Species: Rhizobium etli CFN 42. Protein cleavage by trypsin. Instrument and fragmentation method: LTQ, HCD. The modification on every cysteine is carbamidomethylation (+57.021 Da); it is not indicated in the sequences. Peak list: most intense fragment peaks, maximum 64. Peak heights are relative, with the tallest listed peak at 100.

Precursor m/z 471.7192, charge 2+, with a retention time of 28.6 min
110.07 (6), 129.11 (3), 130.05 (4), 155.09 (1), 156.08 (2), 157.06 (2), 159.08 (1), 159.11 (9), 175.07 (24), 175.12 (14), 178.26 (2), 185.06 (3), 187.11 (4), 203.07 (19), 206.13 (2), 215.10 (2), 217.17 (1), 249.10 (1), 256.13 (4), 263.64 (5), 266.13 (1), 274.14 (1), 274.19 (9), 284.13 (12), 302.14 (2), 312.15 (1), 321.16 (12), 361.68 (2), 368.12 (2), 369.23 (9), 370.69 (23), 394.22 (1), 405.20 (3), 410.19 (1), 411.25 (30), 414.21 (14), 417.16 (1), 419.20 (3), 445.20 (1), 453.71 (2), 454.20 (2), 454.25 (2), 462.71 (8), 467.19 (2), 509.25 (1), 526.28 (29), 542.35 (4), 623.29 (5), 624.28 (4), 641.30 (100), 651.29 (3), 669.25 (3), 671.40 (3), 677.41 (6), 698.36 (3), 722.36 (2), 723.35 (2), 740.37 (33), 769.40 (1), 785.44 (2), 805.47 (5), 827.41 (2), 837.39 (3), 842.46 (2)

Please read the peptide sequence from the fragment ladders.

The precursor's neutral mass is 941.424 Da, given m/z 471.7192 and charge 2+.

y ladder from the C-terminus, baseline water + proton = 19.018:
y1 175.12: +156.10 = R
y2 274.19: +99.07 = V
y3 411.25: +137.06 = H
y4 526.28: +115.03 = D
y5 641.30: +115.02 = D
y6 740.37: +99.07 = V
y7 827.41: +87.04 = S
From the last y ion to the intact peptide (MH+): 115.02 = D

Starting from a proton (1.007), the b series reads from the N-terminus:
b2 203.07: +202.06 = perhaps A + M, or D + S (order unknown)
b3 302.14: +99.07 = V
b4 417.16: +115.02 = D
b6 669.25: +252.09 = perhaps D + H (order unknown)
MH+ - H2O - last b ion: 255.17 = perhaps R + V (order unknown)

Match = DSVDDHVR, mass (calc.) = 941.420 Da.

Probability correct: 99%
Fragment annotation:
110.07 → imm(H)
159.11 → int SV-CO
175.07 → a2
175.12 → y1
185.06 → b2-H2O
187.11 → int SV
203.07 → b2
215.10 → int VD
263.64 → y4++
274.14 → a3
274.19 → y2
284.13 → b3-H2O
302.14 → b3
312.15 → y5-H2O++
321.16 → y5++
361.68 → y6-H2O++
368.12 → int DDH
370.69 → y6++
394.22 → y3-NH3
405.20 → y7-H2O++
411.25 → y3
414.21 → y7++
417.16 → b4
462.71 → prec-H2O++
467.19 → int VDDH
509.25 → y4-NH3
526.28 → y4
623.29 → y5-H2O
624.28 → y5-NH3
641.30 → y5
669.25 → b6
722.36 → y6-H2O
723.35 → y6-NH3
740.37 → y6
827.41 → y7